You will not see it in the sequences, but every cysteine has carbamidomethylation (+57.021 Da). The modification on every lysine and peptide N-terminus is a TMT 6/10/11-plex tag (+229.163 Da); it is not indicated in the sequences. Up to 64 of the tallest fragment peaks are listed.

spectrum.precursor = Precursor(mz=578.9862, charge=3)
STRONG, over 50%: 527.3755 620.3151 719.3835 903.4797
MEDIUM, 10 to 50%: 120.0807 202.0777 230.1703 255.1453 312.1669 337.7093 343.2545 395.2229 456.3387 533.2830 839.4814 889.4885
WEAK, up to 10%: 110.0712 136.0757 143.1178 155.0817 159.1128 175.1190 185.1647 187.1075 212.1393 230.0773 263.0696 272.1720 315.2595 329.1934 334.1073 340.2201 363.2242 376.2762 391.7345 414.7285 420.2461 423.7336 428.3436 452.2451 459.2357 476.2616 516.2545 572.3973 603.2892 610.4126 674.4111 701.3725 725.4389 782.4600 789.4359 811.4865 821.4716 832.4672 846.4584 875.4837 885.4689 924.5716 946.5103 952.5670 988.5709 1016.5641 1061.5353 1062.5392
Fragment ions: 120.0807 -> imm(F), 155.0817 -> int(GP), 159.1128 -> int(VS-CO), 175.1190 -> y_1, 187.1075 -> int(VS), 230.0773 -> int(DGG), 230.1703 -> whole tag, 255.1453 -> y_2-NH3, 263.0696 -> int(M[Oxidation]D), 272.1720 -> y_2, 312.1669 -> y_3-NH3, 315.2595 -> a_1, 329.1934 -> y_3, 334.1073 -> int(AM[Oxidation]D), 343.2545 -> b_1, 428.3436 -> a_2, 456.3387 -> b_2, 459.2357 -> y_4-NH3, 476.2616 -> y_4, 516.2545 -> y_5-NH3, 527.3755 -> b_3, 533.2830 -> y_5, 603.2892 -> y_6-NH3, 610.4126 -> b_4-CH4SO, 620.3151 -> y_6, 674.4111 -> b_4, 701.3725 -> y_7-H2O, 719.3835 -> y_7, 725.4389 -> b_5-CH4SO, 782.4600 -> b_6-CH4SO, 789.4359 -> b_5, 832.4672 -> y_8, 839.4814 -> b_7-CH4SO, 846.4584 -> b_6, 875.4837 -> a_7, 885.4689 -> b_7-H2O, 889.4885 -> y_9, 903.4797 -> b_7, 946.5103 -> y_10, 952.5670 -> b_8-CH4SO, 988.5709 -> a_8, 1016.5641 -> b_8, 1061.5353 -> y_11, 1062.5392 -> y_11 iso1
Best match: IIAM[Oxidation]DGGLVSGFGPR (0.99)
Chemical formula: C74[13C]4H128N19[15N]O22S | Precursor error: +1.7 ppm | Measured neutral mass: 1733.937 Da

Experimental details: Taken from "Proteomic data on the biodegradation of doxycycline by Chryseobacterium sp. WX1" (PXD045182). The sample material stems from Chryseobacterium sp. P567. Enzymatic digestion was performed using trypsin. Fragmentation was carried out by HCD, with Orbitrap Exploris 480 as the instrument.